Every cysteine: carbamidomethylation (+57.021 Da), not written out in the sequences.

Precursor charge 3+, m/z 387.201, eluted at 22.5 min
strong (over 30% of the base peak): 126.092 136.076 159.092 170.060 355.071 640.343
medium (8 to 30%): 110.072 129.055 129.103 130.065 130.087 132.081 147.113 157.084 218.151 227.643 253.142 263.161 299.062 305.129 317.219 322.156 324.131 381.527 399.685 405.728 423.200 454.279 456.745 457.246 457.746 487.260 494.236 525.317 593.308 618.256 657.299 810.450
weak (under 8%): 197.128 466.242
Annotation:
110.072 → H immonium
126.092 → K(ac)-NH3 immonium
129.103 → y1-H2O
130.087 → y1-NH3
136.076 → Y immonium
147.113 → y1
159.092 → W immonium
218.151 → y2
227.643 → y4++
263.161 → y5++
317.219 → y3
322.156 → a2
324.131 → DAH internal
381.527 → precursor-NH3+++
405.728 → y7++
423.200 → DAHV internal
454.279 → y4
487.260 → y8++
494.236 → K[+42.0106]DAH internal
525.317 → y5
618.256 → b4-NH3
640.343 → y6
810.450 → y7
Potential peptides:
1. WYK[+42.0106]DAHVAK [0.90]
2. [+42.0106]-WYKDAHVAK [0.10]
Theoretical neutral mass: 1158.5822 Da
Protein: eIF5-mimic protein 2 (BZW1, Q7L1Q6)
Organism: Homo sapiens
Residues the ladder does not order: none

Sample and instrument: Species of origin: Homo sapiens. Protein cleavage by trypsin. Dissociation method: HCD.